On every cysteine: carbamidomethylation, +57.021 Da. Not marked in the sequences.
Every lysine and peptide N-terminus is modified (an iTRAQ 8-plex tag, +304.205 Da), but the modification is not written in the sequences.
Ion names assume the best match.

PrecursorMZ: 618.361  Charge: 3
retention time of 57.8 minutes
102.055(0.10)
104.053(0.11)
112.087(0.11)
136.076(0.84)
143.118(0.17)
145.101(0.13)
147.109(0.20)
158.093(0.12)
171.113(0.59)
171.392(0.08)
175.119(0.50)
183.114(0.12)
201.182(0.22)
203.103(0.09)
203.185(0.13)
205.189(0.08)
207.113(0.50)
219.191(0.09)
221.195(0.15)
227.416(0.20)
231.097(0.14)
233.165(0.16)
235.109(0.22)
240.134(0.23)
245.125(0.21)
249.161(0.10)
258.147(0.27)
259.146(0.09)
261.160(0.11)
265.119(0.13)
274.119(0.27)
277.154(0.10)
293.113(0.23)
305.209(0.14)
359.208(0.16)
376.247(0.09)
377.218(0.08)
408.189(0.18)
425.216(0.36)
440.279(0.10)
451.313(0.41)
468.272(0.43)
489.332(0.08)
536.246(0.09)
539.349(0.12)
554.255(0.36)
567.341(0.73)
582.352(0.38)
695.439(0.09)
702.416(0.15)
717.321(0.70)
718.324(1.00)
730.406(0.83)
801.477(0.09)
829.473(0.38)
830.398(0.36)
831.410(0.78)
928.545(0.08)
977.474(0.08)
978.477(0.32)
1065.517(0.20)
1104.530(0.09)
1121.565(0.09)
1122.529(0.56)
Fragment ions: 451.31 = y1 +K, 582.35 = y2 +M, 695.44 = y3 +L, 468.27 = b1 +Y, 567.34 = b2 +V, 730.41 = b3 +Y, 829.47 = b4 +V, 928.55 = b5 +V, 440.28 = a1, 539.35 = a2, 702.42 = a3, 801.48 = a4, 102.06 = Imm-E, 104.05 = Imm-M, 136.08 = Imm-Y, 305.21 = intact tag
Top candidate: YVYVVTELMK (prob. 99%)
Modifications: only the fixed ones
Calculated monoisotopic mass: 1852.0630 Da
Share of listed intensity explained: 31%
Bond coverage: 8 of 9
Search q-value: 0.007
Protein match: Ribosomal protein S6 kinase (RPS6KA3, A0A452FNF2)
Protein's organism: Capra hircus
Residues the ladder does not order: T6-E7

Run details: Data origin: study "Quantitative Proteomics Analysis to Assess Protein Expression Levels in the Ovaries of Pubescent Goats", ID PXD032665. The biological source of the sample is Capra hircus. enzyme=trypsin. The data come from Q Exactive HF.